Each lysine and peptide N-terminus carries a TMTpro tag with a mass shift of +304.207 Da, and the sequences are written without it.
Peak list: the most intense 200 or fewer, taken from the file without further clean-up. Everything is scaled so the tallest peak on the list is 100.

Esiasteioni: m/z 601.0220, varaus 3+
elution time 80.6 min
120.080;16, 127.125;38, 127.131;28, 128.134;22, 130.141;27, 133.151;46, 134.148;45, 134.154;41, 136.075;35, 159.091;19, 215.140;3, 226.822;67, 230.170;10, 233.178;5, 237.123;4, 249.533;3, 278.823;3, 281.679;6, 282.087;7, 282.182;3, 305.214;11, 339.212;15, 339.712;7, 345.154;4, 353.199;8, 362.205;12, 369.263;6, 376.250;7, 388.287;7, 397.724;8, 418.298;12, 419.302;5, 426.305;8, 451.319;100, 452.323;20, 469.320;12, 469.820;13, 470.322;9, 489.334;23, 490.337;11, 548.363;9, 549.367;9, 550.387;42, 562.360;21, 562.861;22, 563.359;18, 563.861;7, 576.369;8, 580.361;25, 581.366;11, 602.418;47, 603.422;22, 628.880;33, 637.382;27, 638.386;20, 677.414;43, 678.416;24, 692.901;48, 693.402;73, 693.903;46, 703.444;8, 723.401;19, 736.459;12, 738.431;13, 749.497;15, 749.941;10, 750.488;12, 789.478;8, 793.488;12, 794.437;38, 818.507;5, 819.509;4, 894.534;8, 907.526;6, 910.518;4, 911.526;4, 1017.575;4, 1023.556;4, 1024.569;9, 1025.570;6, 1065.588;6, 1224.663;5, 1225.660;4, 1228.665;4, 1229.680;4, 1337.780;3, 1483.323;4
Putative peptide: AM(ox)SLAITGWVK (0.99)
Molecular formula: C70[13C]14H139N15[15N]4O21S
Precursor error: -1.3 ppm
Bonds covered: 8 of 10
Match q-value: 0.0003
Protein: Transporter (Bd2546, Q6MK65)
Protein positions: 213-223
Protein's organism: Bdellovibrio bacteriovorus
Neutral mass: 1800.044 Da
Residues the ladder does not order: M2-L4
Annotated peaks:
- reporter ion, 127.125
- reporter ion, 127.131
- reporter ion, 128.134
- reporter ion, 130.141
- reporter ion, 133.151
- reporter ion, 134.148
- reporter ion, 134.154
- imm W, 159.091
- tag ion, 305.214
- int TGW, 345.154
- b1, 376.250
- y1, 451.319
- y1 isotope, 452.323
- y2, 550.387
- b4, 723.401
- y3, 736.459
- y4, 793.488
- b5, 794.437
- y5, 894.534
- b6, 907.526
- b8, 1065.588

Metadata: Sample origin: Bdellovibrio bacteriovorus HD100. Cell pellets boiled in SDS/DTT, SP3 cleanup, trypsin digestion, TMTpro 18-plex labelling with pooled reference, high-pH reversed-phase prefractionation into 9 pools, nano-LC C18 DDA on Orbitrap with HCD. Sample details: strain: HD100 and K-12 MG1655; material: cell pellet; genotype: wild type; medium: Ca/HEPES buffer. Digested with trypsin. Recorded on Orbitrap Fusion Lumos.